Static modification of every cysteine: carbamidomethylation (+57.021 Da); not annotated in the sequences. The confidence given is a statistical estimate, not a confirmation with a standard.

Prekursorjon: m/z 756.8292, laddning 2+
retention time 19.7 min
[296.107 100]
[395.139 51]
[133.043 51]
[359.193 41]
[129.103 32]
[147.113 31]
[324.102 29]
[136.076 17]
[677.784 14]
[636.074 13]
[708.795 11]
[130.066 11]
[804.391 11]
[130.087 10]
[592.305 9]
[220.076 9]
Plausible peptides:
1. CYAAENPDSATWK, probability 90%
Molecular formula: C65H93N17O23S
Monoisotopic mass: 1511.6351 Da
Precursor mass error: +5.8 ppm
From protein: Potassium voltage-gated channel subfamily KQT member 1 (Kcnq1, P97414)
Position in protein: 380-392
Species: Mus musculus
Observed mass: 1511.644 Da
Residues whose order the peaks leave open: C1-Y2, A4-N6, P7-D8, S9-W12
Ions assigned:
[296.107 100] a2
[395.139 51] b3
[133.043 51] a1
[359.193 41] unknown
[129.103 32] y1-H2O
[147.113 31] y1
[324.102 29] b2
[136.076 17] Y immonium
[677.784 14] unknown
[636.074 13] unknown
[708.795 11] unknown
[130.066 11] unknown
[804.391 11] y7
[130.087 10] y1-NH3
[592.305 9] y5
[220.076 9] unknown

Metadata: Species: Mus musculus. Peptides were produced with trypsin as the protease. Instrument = Q Exactive.